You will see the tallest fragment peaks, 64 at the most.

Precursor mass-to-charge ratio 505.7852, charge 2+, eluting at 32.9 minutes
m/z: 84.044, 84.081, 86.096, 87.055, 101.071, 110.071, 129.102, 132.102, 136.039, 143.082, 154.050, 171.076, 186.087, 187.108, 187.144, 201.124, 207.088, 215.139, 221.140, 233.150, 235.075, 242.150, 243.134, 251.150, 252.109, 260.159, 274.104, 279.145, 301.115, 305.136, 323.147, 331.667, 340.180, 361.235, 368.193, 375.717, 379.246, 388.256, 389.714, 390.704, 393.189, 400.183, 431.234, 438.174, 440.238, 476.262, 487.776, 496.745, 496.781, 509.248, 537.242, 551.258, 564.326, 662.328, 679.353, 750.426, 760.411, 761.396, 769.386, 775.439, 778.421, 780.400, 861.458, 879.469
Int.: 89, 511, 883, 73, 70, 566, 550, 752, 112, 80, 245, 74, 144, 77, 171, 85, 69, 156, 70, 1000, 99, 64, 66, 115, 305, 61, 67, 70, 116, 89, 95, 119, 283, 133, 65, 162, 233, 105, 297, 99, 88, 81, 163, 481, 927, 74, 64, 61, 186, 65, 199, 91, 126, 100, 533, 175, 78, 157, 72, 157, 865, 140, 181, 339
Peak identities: [(132.102, "y1 +L"), (233.150, "y2 +T"), (769.386, "y7"), (379.246, "b3 +KIH"), (564.326, "b5 +NA"), (679.353, "b6 +D"), (340.180, "b6(2+)"), (778.421, "b7 +V"), (389.714, "b7(2+)"), (879.469, "b8 +T"), (440.238, "b8(2+)"), (215.139, "y2-H2O"), (361.235, "b3-H2O"), (476.262, "b4-NH3"), (662.328, "b6-NH3"), (331.667, "b6-NH3(2+)"), (760.411, "b7-H2O"), (761.396, "b7-NH3"), (861.458, "b8-H2O"), (431.234, "b8-H2O(2+)"), (750.426, "a7"), (496.781, "precursor-H2O(2+)"), (186.087, "internal-NA"), (201.124, "internal-VT"), (251.150, "internal-IH"), (252.109, "internal-HN"), (301.115, "internal-NAD"), (323.147, "internal-HNA"), (400.183, "internal-NADV"), (438.174, "internal-HNAD"), (84.081, "Imm-K-NH3"), (86.096, "Imm-L/I"), (87.055, "Imm-N"), (110.071, "Imm-H")]
Ranked matches:
- KIHNADVTL (prob. 0.99)
Modified residues: none; Molecular formula: C44H75N13O14; Mass error: +0.2 ppm; Backbone bonds with an ion: 6 of 8; Neutral mass: 1009.556 Da

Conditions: Species of origin: Homo sapiens. Recorded for this sample: run type: fraction series; strain: SK-N-MC expressing HLA-A*02:01; material: cells; health: Ewing sarcoma; treatment: interferon gamma; dose: 100 IU/mL; time: 24 h; extract: HLA class I peptides (bb7.2 immunoprecipitation); fraction: 5. Keep in mind that nobody digested this sample with a protease before measuring it. MS instrument: Orbitrap Fusion | fragmentation: HCD.